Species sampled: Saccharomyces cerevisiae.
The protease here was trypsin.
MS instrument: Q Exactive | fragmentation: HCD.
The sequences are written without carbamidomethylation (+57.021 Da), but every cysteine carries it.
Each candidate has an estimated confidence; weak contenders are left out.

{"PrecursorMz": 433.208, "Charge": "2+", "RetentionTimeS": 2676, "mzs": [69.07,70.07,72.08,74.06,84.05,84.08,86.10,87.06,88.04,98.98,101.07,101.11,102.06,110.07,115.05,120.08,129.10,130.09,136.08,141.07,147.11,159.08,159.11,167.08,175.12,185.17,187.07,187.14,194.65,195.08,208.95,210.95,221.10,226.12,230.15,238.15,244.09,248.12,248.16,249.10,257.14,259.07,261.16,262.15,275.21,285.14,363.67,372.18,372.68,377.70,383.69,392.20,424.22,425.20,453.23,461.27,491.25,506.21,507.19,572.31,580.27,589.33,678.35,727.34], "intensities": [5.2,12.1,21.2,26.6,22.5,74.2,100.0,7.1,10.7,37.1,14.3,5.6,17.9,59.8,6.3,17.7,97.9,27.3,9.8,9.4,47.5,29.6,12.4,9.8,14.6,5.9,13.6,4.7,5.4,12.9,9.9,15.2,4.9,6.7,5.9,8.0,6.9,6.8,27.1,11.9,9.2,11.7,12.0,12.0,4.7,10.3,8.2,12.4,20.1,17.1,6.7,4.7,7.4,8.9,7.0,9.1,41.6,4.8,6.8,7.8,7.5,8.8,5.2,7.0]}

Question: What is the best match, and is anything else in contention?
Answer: EM(ox)QSLNK (almost certain)

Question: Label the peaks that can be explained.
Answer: L/I immonium (86.10), y1-H2O+ (129.10), K-NH3 immonium (84.08), y1+ (147.11), y1-NH3+ (130.09), E-H2O immonium (84.05), a1+ (102.06), Q immonium (101.07), y2+ (261.16), b2-H2O+ (259.07), y4+ (461.27), y5+ (589.33), y5-NH3+ (572.31), N immonium (87.06), K immonium (101.11)

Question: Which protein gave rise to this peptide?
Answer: Nuclear segregation protein BFR1 (BFR1, P38934), residues 139 to 145.

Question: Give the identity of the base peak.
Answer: The peak at m/z 86.10 is the ion L/I immonium, which here means the immonium ion of leucine or isoleucine.